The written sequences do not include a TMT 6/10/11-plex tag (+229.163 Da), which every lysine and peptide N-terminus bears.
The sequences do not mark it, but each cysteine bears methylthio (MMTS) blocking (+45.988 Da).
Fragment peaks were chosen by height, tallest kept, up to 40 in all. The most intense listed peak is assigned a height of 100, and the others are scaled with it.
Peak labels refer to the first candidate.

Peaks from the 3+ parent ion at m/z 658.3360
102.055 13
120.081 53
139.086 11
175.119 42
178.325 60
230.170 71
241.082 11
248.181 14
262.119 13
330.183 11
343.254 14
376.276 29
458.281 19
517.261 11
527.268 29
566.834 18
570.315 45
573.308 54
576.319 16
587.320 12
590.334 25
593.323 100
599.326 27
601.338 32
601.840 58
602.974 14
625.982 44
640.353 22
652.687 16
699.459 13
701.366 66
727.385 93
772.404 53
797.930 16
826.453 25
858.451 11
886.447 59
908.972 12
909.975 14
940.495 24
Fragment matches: 175.119 y1 +R; 527.268 y4 +TNH; 640.353 y5 +L; 727.385 y6 +S; 826.453 y7 +V; 940.495 y8 +N; 343.254 b1 +L; 458.281 b2 +D; 573.308 b3 +D; 701.366 b4 +Q; 772.404 b5 +A; 886.447 b6 +N; 858.451 a6; 262.119 internal NF; 120.081 imm F; 230.170 intact tag
Best candidate: LDDQANFNVSLTNHR (90%)
Modifications: only the fixed ones
Molecular formula: C81[13C]4H134N25[15N]O28
Theoretical neutral mass: 1971.9965 Da
Precursor mass error: -5.3 ppm
Intensity explained: 51%
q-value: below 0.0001
Protein: Titin (Ttn, A2ASS6)
Protein positions: 14492-14506
Organism: Mus musculus
Residues the ladder does not order: T12-H14

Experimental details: The sample derives from Mus musculus. The proteins were cleaved with trypsin. The measurements were made on Orbitrap Fusion Lumos.